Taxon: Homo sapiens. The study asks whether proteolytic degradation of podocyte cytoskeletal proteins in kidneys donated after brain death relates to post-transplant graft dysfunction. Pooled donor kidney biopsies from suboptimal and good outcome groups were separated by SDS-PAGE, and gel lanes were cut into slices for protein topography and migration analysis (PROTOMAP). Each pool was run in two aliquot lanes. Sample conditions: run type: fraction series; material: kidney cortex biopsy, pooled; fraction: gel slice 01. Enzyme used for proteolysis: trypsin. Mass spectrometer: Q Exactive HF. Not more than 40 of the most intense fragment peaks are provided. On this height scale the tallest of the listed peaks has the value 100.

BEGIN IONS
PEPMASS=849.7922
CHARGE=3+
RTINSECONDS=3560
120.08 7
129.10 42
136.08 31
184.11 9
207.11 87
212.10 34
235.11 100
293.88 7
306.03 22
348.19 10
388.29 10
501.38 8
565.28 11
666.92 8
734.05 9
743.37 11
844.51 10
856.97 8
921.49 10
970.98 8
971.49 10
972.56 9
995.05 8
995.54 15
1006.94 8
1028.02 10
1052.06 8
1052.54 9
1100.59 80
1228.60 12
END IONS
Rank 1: AYIPNFESGRNNLVQEVDLKLK 90%
Theoretical neutral mass: 2546.3493 Da
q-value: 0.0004
Protein: Low-density lipoprotein receptor-related protein 2 (LRP2, P98164)
Position in protein: 4118-4139
Taxon: Homo sapiens
Neutral mass: 2546.355 Da
Order taken from the database: A1-Y2, F6-E7, S8-V14, E16-D18, K20-K22
Interpreted peaks: [(120.08, "immonium F"), (129.10, "y1-18"), (136.08, "immonium Y"), (184.11, "internal PN-28"), (207.11, "a2"), (212.10, "internal PN"), (235.11, "b2"), (348.19, "b3"), (388.29, "y3"), (501.38, "y4"), (844.51, "y7"), (856.97, "y15^2+"), (972.56, "y8"), (995.05, "y17^2+"), (995.54, "y17^2+ isotope"), (1052.06, "y18^2+"), (1100.59, "y19^2+")]